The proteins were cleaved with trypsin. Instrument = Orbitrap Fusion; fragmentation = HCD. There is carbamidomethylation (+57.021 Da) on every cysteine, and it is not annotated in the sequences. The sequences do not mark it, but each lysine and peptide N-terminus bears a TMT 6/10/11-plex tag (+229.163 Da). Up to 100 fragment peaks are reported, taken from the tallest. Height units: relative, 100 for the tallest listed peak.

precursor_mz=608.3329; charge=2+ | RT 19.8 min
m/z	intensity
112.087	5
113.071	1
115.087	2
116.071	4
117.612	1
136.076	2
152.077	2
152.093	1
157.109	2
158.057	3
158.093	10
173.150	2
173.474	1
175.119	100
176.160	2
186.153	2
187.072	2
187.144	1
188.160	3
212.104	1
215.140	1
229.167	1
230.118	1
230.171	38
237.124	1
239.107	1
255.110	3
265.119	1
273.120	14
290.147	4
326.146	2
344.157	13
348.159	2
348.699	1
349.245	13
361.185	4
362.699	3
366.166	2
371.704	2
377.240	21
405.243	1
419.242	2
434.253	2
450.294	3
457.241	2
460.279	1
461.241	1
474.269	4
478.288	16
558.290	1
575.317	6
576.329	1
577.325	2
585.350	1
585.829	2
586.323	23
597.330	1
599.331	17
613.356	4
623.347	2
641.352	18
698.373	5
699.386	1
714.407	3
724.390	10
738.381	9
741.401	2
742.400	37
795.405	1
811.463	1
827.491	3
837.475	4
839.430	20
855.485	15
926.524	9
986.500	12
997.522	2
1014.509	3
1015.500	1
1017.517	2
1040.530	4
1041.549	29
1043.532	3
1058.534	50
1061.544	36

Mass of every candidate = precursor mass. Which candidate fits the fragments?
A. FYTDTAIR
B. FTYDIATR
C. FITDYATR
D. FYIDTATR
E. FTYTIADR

Option E: FTYTIADR. Matched b and y ions by option: 7 for A, 9 for B, 4 for C, 4 for D and 14 for E.

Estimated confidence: very high, 99%
Annotated peaks: 112.087 [immonium R-NH3] | 136.076 [immonium Y] | 157.109 [y1-H2O] | 158.093 [y1-NH3] | 175.119 [y1] | 187.072 [internal-AD] | 187.144 [internal-TI-CO] | 215.140 [internal-TI] | 230.171 [whole tag] | 237.124 [internal-TY-CO] | 265.119 [internal-TY] | 273.120 [y2-NH3] | 290.147 [y2] | 344.157 [y3-NH3] | 348.159 [internal-TYT-H2O] | 349.245 [a1] | 361.185 [y3] | 366.166 [internal-TYT] | 377.240 [b1] | 450.294 [a2] | 457.241 [y4-NH3] | 460.279 [b2-H2O] | 474.269 [y4] | 478.288 [b2] | 558.290 [y5-NH3] | 575.317 [y5] | 599.331 [precursor-H2O++] | 613.356 [a3] | 623.347 [b3-H2O] | 641.352 [b3] | 714.407 [a4] | 724.390 [b4-H2O] | 738.381 [y6] | 742.400 [b4] | 827.491 [a5] | 837.475 [b5-H2O] | 839.430 [y7] | 855.485 [b5] | 926.524 [b6] | 1041.549 [b7]